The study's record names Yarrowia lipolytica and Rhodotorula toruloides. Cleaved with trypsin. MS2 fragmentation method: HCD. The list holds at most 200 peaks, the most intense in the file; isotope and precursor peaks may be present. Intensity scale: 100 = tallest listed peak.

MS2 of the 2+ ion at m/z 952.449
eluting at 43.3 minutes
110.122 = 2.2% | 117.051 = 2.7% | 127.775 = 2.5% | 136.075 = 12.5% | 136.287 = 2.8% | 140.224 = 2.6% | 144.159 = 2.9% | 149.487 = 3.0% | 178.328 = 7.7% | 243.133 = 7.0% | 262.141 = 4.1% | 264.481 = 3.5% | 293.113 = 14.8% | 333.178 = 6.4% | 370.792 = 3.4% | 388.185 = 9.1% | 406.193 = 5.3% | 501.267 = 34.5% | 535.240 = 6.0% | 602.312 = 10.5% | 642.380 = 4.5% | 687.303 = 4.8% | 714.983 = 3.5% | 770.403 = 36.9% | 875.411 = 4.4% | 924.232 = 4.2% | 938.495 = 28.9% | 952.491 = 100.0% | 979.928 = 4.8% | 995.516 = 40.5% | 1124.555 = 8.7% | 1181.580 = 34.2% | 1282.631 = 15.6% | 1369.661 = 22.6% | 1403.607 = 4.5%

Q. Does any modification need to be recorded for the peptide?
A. Negative.

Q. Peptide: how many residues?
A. Its length is 19 residues.

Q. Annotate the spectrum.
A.
ion	m/z
y2 +DK	262.141
y3 +A	333.178
y5 +PA	501.267
y6 +T	602.312
y8 +PA	770.403
y10 +PA	938.495
y11 +G	995.516
y12 +E	1124.555
y13 +G	1181.580
y14 +T	1282.631
y15 +S	1369.661
b2 +EL	243.133
b3 +Y	406.193
b4 +E	535.240
b3-H2O	388.185
int. YE	293.113
immonium Y	136.075

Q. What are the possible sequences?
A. {"ELYESTGEGPAPATPAADK": "firm"}

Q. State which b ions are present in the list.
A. b2, b3 and b4.

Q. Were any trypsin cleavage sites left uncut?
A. No missed sites.

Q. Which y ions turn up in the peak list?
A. y2, y3, y5, y6, y8, y10, y11, y12, y13, y14 and y15.